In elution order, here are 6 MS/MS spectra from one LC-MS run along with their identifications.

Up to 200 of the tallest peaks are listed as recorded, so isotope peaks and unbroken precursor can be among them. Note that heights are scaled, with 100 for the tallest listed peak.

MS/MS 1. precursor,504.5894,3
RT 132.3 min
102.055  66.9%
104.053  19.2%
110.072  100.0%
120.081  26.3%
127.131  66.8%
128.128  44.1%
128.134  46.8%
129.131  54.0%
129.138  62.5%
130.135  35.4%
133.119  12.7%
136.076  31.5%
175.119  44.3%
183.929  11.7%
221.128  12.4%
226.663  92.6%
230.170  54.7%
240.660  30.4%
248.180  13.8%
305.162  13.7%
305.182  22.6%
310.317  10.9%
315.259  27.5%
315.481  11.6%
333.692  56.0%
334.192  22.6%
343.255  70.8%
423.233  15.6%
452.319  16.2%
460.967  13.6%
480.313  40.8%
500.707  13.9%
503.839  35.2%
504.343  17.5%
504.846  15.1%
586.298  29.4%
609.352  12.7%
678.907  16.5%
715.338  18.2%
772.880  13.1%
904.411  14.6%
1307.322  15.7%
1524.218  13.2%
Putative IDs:
1) [+229.1629]-LHEGMEYTFR (firm)
Mods: a TMT 6/10/11-plex tag on the N-terminus; Formula: C65[13C]4H103N16[15N]O19S; Monoisotopic mass: 1510.7441 Da; Neutral mass: 1510.746 Da; Residues whose order the peaks leave open: T8-F9
Interpreted peaks: Imm-H (110.072) | b1 (343.255) | Imm-E (102.055) | reporter (127.131) | reporter (129.138) | b4++ (333.692) | intact tag (230.170) | reporter (129.131) | reporter (128.134) | y1 (175.119) | reporter (128.128) | b2 (480.313) | reporter (130.135) | Imm-Y (136.076) | b2++ (240.660) | y4 (586.298) | a1 (315.259) | Imm-F (120.081) | b3++ (305.182) | b4++ 13C (334.192) | Imm-M (104.053) | y5 (715.338) | a2 (452.319) | y3 (423.233) | y2-NH3 (305.162) | b3 (609.352)

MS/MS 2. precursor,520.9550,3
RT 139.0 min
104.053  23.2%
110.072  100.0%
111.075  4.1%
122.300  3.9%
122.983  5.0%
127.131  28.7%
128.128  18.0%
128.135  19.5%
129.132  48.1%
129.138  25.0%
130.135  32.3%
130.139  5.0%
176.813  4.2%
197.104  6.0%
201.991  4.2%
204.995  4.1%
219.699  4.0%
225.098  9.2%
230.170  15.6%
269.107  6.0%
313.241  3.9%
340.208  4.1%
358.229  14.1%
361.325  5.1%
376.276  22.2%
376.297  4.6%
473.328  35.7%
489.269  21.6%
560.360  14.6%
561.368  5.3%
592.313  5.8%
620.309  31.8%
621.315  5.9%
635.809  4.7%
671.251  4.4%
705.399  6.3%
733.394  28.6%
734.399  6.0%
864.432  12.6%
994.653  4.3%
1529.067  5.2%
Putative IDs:
1) [+229.1629]-QMMLMHSPK[+229.1629] (firm)
Mods: a TMT 6/10/11-plex tag on the N-terminus and a TMT 6/10/11-plex tag on K9; Formula: C62[13C]8H119N15[15N]2O16S3; Monoisotopic mass: 1559.8392 Da; Neutral mass: 1559.843 Da; Residues whose order the peaks leave open: none
Interpreted peaks: Imm-H (110.072) | reporter (129.132) | y2 (473.328) | reporter (130.135) | b3 (620.309) | reporter (127.131) | b4 (733.394) | reporter (129.138) | Imm-M (104.053) | y1 (376.276) | b2 (489.269) | reporter (128.135) | reporter (128.128) | intact tag (230.170) | y3 (560.360) | b1 (358.229) | b5 (864.432) | int(HS) (225.098) | a4 (705.399) | int(HS-CO) (197.104) | b4 13C (734.399) | int(MH) (269.107) | b3 13C (621.315) | a3 (592.313) | y3 13C (561.368) | reporter (130.139) | y4-H2O++ (340.208) | Imm-H 13C (111.075)

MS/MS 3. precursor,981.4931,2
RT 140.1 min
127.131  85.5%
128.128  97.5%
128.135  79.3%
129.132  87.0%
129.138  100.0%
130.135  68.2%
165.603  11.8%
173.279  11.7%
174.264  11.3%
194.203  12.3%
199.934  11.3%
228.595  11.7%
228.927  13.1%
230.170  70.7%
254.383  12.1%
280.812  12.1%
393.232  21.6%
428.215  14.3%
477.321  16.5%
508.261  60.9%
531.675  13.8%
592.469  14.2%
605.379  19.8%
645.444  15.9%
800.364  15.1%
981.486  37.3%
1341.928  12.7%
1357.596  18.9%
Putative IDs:
1) [+229.1629]-YDYEEVEAEGATK[+229.1629] (good)
Mods: a TMT 6/10/11-plex tag on the N-terminus and a TMT 6/10/11-plex tag on K13; Formula: C81[13C]8H134N16[15N]2O31; Monoisotopic mass: 1960.9671 Da; Organism: Oryctolagus cuniculus; Neutral mass: 1960.972 Da; Residues whose order the peaks leave open: Y3-E4, E5-E9, G10-A11, T12-K13
Interpreted peaks: reporter (129.138) | reporter (128.128) | reporter (129.132) | reporter (127.131) | reporter (128.135) | intact tag (230.170) | reporter (130.135) | b2 (508.261) | prec++ (981.486) | b1 (393.232) | y4 (605.379) | b9 (1357.596) | y2 (477.321) | b4 (800.364)

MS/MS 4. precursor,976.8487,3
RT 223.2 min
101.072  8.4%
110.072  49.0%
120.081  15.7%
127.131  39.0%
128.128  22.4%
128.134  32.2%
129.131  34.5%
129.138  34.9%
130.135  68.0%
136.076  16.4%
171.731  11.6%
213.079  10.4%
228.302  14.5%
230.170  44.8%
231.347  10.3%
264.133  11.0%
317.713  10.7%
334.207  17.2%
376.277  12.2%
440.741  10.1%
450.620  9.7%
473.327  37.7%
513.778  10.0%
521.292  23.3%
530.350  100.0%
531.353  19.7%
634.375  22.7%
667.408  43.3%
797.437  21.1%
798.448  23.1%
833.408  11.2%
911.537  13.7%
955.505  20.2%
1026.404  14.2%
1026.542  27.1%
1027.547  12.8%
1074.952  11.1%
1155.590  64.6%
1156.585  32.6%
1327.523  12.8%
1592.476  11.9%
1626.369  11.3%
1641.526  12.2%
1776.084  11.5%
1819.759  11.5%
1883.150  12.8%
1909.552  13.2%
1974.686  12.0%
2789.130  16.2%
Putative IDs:
1) [+229.1629]-YQLYTGAEPTTSEFTVLMHGPK[+229.1629] (firm)
Mods: a TMT 6/10/11-plex tag on the N-terminus and a TMT 6/10/11-plex tag on K22; Formula: C128[13C]8H208N28[15N]2O39S; Monoisotopic mass: 2927.5145 Da; Organism: Oryctolagus cuniculus; Neutral mass: 2927.524 Da; Residues whose order the peaks leave open: Y1-Q2, T5-G6, P9-V16
Interpreted peaks: y3 (530.350) | reporter (130.135) | b8 (1155.590) | Imm-H (110.072) | intact tag (230.170) | y4 (667.408) | reporter (127.131) | y2 (473.327) | reporter (129.138) | reporter (129.131) | b8 13C (1156.585) | reporter (128.134) | b7 (1026.542) | b2 (521.292) | y5 (798.448) | b3 (634.375) | reporter (128.128) | b4 (797.437) | b6 (955.505) | y3 13C (531.353) | y4++ (334.207) | Imm-Y (136.076) | Imm-F (120.081) | y6 (911.537) | b7 13C (1027.547) | y1 (376.277) | Imm-Q (101.072)

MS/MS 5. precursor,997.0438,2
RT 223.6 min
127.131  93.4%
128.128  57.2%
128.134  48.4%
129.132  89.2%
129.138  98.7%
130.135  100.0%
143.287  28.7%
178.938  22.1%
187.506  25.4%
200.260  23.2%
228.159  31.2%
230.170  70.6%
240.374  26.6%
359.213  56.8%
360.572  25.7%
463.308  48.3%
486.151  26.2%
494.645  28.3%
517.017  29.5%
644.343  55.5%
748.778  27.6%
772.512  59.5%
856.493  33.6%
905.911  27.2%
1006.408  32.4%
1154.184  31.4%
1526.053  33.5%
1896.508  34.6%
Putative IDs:
1) [+229.1629]-EVGEVLC[+45.9877]TDPLVSK[+229.1629] (good)
Mods: a TMT 6/10/11-plex tag on the N-terminus, methylthio (MMTS) blocking on C7 and a TMT 6/10/11-plex tag on K14; Formula: C81[13C]8H151N17[15N]2O27S2; Monoisotopic mass: 1992.0677 Da; Organism: Oryctolagus cuniculus; Neutral mass: 1992.073 Da; Residues whose order the peaks leave open: V2-E4, V5-L6, C7-D9, P10-V12, S13-K14
Interpreted peaks: reporter (130.135) | reporter (129.138) | reporter (127.131) | reporter (129.132) | intact tag (230.170) | y5 (772.512) | reporter (128.128) | b1 (359.213) | b4 (644.343) | reporter (128.134) | y2 (463.308) | b6 (856.493)

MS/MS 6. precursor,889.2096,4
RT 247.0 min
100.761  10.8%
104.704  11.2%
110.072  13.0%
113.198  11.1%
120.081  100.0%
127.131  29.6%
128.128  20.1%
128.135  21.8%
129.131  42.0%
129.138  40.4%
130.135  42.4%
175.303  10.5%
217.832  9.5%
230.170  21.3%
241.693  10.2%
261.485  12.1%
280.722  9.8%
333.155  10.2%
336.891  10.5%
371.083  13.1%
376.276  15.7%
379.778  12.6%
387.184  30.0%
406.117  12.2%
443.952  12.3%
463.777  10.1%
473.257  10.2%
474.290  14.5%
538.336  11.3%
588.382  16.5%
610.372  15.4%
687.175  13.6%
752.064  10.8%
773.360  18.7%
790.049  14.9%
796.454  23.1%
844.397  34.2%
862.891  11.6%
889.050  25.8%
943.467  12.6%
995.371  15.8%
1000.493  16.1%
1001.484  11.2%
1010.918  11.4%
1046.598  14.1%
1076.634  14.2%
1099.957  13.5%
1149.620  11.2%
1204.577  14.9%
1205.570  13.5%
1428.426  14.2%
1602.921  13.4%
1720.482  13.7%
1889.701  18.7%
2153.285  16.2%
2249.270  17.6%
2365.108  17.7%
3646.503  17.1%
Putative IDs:
1) [+229.1629]-QDGNEAVGGFFSQIGQLYMVHHLWAYK[+229.1629] (good)
Mods: a TMT 6/10/11-plex tag on the N-terminus and a TMT 6/10/11-plex tag on K27; Formula: C159[13C]8H243N39[15N]2O43S; Monoisotopic mass: 3552.8018 Da; Organism: Oryctolagus cuniculus; Neutral mass: 3552.809 Da; Residues whose order the peaks leave open: Q1-D2, G3-E5, G9-F10, F11-H21, H22-L23, A25-Y26
Interpreted peaks: Imm-F (120.081) | reporter (130.135) | reporter (129.131) | reporter (129.138) | b6 (844.397) | reporter (127.131) | y4 (796.454) | reporter (128.135) | intact tag (230.170) | reporter (128.128) | b5 (773.360) | b8 (1000.493) | y1 (376.276) | y3 (610.372) | b10 (1204.577) | y6 (1046.598) | Imm-H (110.072) | b7 (943.467) | b2 (473.257)

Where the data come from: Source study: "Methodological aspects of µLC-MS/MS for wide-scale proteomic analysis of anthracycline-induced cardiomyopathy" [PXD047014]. The sample was sourced from Oryctolagus cuniculus. LV myocardium lysed in SDC/urea, TCEP/MMTS, acetone precipitation, Lys-C/trypsin digestion, TMT 10-plex labelling and pooling, high-pH reversed-phase fractionation, microflow (HALO C18, 1 mm) or nanoflow LC on Q Exactive Plus, positive mode MS2. Sample conditions: strain: New Zealand White; material: left ventricular myocardium; tmt channels: daunorubicin-treated and saline control, 3 animals each. The digesting enzyme was trypsin. Note that fragmentation was by HCD.